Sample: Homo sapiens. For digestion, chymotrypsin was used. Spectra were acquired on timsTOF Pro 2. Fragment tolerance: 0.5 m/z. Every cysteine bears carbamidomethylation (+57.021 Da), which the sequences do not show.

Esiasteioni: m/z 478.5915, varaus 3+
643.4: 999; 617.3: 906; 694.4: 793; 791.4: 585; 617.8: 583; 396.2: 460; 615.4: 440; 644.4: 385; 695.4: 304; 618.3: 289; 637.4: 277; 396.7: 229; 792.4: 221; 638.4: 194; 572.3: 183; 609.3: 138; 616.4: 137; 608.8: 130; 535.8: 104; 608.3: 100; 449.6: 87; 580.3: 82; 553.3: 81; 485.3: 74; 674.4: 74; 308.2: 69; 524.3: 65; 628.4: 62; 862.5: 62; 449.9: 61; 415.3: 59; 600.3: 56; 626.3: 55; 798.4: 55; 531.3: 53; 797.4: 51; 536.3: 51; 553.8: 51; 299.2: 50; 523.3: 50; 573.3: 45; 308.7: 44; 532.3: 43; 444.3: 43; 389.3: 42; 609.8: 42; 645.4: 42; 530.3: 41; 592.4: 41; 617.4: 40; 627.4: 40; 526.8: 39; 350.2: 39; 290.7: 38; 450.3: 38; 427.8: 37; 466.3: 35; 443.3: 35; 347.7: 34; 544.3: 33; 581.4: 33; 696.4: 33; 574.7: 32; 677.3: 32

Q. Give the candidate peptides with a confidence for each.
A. {"SIQRSAPGGGGKRY": 0.99}

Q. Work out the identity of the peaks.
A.
y7^2+: 347.7
y8^2+: 396.2
b9^2+: 427.8
y13^3+: 449.6
y3: 466.3
b4: 485.3
y4: 523.3
y11^2+: 553.3
b5: 572.3
b5 isotope: 573.3
y5: 580.3
y5 isotope: 581.4
y12-18^2+: 608.3
a6: 615.4
y12^2+: 617.3
b6-17: 626.3
y6: 637.4
b6: 643.4
b6 isotope: 644.4
y7: 694.4
y7 isotope: 695.4
y8: 791.4
y8 isotope: 792.4
b8: 797.4
y9: 862.5

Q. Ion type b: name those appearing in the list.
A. b4, b5, b6, b8 and b9.

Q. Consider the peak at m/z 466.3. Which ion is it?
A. The annotation at m/z 466.3 is y3, which stands for the last 3 residues (KRY), charge 1+.